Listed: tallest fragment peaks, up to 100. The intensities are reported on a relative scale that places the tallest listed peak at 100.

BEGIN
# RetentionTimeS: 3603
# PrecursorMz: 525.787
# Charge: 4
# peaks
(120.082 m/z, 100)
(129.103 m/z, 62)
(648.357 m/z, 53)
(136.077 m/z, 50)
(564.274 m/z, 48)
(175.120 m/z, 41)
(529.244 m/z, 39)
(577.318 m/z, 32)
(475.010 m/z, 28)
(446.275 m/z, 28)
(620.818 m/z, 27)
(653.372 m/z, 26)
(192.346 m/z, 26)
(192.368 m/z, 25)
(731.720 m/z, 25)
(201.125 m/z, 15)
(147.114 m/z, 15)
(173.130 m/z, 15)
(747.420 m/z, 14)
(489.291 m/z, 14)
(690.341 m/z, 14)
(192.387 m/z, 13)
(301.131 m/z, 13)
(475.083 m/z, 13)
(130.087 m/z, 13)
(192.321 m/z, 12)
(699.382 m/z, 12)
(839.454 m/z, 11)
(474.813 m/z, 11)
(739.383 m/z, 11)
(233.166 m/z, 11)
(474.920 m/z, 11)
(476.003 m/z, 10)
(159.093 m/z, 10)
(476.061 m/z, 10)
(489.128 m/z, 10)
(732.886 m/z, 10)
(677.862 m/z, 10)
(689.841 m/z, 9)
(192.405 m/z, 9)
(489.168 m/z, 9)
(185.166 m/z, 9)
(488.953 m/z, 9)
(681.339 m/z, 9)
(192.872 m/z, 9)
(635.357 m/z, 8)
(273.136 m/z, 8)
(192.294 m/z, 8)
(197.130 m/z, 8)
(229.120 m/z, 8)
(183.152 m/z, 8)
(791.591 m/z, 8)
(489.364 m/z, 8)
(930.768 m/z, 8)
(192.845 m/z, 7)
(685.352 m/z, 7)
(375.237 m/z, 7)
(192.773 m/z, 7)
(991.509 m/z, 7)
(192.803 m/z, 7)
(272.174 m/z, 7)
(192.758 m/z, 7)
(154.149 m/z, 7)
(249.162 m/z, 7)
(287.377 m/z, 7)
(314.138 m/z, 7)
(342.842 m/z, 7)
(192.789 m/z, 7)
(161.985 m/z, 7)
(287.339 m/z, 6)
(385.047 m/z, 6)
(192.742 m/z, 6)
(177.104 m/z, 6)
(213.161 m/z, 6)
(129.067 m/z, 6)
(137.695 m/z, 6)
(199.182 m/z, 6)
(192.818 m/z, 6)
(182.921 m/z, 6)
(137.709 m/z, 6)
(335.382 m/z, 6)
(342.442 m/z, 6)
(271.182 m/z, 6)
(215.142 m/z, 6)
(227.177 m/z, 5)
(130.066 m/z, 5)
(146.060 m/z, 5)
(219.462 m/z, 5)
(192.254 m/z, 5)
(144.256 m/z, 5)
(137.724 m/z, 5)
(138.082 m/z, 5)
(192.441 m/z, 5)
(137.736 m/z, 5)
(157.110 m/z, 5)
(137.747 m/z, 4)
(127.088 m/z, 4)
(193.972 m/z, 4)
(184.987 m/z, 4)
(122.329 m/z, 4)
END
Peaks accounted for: y1 = 175.120 | y3 = 375.237 | y4 = 446.275 | y5 = 577.318 | y6 = 648.357 | y7 = 747.420 | b6 = 699.382 | b10(2+) = 564.274 | b11(2+) = 620.818 | y1-18 = 157.110 | int(PSE) = 314.138
Best match: RKVDEAPSEDLLVAMALSR
Probability correct: 99%
PTMs: none | Elemental formula: C89H154N26O30S | Matched intensity: 21% | Backbone bonds with an ion: 9 of 18 | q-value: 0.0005 | Protein match: Structure-specific endonuclease subunit SLX4 (SLX4, Q8IY92) | Position in protein: 411-429 | Neutral mass: 2099.119 Da | Order not fixed by the main ion series: R1-A6, P7-D10, L17-S18

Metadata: The sample was taken from Homo sapiens. Sample conditions: strain: HEK293T; material: cells; treatment: mitomycin C; dose: 100 ng/ml; time: 24 h; extract: tandem affinity purification (streptavidin and S-protein beads). Digestion of the proteins employed trypsin. The fragmentation method was HCD, and the measurements were made on Q Exactive.